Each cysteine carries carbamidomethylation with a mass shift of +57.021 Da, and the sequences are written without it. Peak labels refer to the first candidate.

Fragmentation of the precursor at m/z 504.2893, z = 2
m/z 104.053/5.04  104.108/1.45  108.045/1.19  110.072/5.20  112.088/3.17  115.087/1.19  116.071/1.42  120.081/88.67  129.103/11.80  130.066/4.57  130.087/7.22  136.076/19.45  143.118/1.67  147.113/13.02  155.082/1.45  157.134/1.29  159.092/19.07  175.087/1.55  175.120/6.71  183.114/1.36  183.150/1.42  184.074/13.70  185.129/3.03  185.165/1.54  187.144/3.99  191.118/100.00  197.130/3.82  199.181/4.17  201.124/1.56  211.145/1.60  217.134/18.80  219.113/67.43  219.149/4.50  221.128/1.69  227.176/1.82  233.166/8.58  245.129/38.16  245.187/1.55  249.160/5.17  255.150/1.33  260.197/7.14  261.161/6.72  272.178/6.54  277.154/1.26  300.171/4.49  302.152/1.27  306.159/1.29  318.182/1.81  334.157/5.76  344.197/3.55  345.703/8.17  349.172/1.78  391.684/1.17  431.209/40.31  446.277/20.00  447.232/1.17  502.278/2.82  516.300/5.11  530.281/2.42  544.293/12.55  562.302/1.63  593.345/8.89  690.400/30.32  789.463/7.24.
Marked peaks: 191.118 a2, 120.081 immonium F, 219.113 b2, 431.209 internal PFW, 245.129 internal PF, 690.400 y5, 446.277 y3, 159.092 immonium W, 217.134 internal PF-CO, 147.113 y1, 544.293 b5-H2O, 129.103 y1-H2O, 593.345 y4, 345.703 y5++, 789.463 y6, 130.087 y1-NH3, 260.197 y2, 334.157 internal FW, 300.171 b3-H2O, 197.130 internal VP, 344.197 internal FVP, 318.182 b3, 562.302 b5, 306.159 internal FW-CO
Proposed peptides:
1. AFVPFWLK (0.99)
Elemental formula: C54H74N10O9
Theoretical neutral mass: 1006.5640 Da
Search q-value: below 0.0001
Residues whose order the peaks leave open: A1-F2

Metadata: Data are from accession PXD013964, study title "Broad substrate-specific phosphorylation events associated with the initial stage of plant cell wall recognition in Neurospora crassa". The sample was sourced from Neurospora crassa. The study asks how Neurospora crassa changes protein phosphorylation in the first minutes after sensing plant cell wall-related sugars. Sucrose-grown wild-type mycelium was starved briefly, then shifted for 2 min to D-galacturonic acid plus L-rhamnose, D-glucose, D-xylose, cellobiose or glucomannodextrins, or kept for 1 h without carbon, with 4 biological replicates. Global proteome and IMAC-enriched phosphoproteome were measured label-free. Recorded for this sample: strain: FGSC 2489; genotype: wild type; medium: Vogel's salts, pre-grown on 2% sucrose; treatment: D-xylose; dose: 2 mM; time: 2 minute. Enzyme used for proteolysis: trypsin. The peptides were measured on Q Exactive.